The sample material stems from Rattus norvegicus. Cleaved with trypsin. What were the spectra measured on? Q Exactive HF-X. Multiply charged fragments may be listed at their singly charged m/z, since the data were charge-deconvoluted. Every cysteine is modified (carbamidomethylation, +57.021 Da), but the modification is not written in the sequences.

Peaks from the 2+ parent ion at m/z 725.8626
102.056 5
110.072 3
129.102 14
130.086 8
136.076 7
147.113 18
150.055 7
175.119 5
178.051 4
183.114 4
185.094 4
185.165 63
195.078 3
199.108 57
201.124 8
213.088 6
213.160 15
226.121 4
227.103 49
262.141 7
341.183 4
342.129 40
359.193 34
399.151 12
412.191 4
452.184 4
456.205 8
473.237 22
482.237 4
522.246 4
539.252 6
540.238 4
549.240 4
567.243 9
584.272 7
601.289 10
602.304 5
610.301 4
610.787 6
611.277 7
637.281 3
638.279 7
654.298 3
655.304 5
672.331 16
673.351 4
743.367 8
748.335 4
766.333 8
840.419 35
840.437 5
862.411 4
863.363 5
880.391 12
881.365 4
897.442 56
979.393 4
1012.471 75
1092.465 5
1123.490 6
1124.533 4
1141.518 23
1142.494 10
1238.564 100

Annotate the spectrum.
147.113 → y1
262.141 → y2
359.193 → y3
473.237 → y4
601.289 → y5
672.331 → y6
743.367 → y7
840.419 → y8
897.442 → y9
1012.471 → y10
1141.518 → y11
1238.564 → y12
213.160 → b2
129.102 → y1-H2O
130.086 → y1-NH3
341.183 → y3-H2O
456.205 → y4-NH3
584.272 → y5-NH3
655.304 → y6-NH3
1123.490 → y11-H2O
610.787 → y12-H2O(2+)
611.277 → y12-NH3(2+)
185.165 → a2
199.108 → int PE-CO
213.088 → int PD
226.121 → int GPA
227.103 → int PE
342.129 → int PED
399.151 → int PEDG
482.237 → int PAAQN
567.243 → int PEDGPA
102.056 → immonium E

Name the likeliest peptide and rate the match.
VIPEDGPAAQNPDK
ID confidence: high